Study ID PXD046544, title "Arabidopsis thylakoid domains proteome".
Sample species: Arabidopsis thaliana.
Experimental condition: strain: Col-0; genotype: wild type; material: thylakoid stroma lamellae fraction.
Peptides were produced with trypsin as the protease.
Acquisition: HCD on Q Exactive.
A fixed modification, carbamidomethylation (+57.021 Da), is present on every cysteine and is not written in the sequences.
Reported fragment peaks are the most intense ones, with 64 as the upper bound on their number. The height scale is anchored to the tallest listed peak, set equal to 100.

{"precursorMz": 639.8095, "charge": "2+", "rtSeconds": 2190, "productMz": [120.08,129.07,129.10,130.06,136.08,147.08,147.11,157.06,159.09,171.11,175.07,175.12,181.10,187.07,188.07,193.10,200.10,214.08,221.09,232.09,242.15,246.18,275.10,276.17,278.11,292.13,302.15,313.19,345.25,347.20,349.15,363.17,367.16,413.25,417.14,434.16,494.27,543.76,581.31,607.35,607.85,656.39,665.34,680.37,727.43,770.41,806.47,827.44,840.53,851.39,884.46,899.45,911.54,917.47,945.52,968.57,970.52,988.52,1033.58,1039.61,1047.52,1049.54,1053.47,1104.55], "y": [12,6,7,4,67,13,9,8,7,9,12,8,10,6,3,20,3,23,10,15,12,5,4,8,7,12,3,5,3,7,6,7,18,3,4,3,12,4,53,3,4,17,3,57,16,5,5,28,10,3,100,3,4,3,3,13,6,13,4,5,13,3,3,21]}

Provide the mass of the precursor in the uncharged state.
1277.604 Da, where the mass equals 2 times (m/z − 1.00728).

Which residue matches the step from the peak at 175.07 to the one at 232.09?
Between the peaks lies a gap of 57.02, matching glycine (G), for which the residue mass is 57.02.

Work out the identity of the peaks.
175.12 is y1+, 276.17 is y2+, 347.20 is y3+, 494.27 is y4+, 581.31 is y5+, 680.37 is y6+, 827.44 is y7+, 884.46 is y8+, 1047.52 is y9+, 1104.55 is y10+, 175.07 is b2+, 232.09 is b3+, 157.06 is b2-H2O+, 214.08 is b3-H2O+, 434.16 is b5-H2O+, 147.08 is a2+, 193.10 is internal GY-CO, 221.09 is internal GY, 278.11 is internal GYG, 120.08 is immonium F, 136.08 is immonium Y

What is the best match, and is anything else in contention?
SSGYGFVSFATR, confident

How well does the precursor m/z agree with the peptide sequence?
Error +0.3 ppm vs. calculated m/z 639.8093.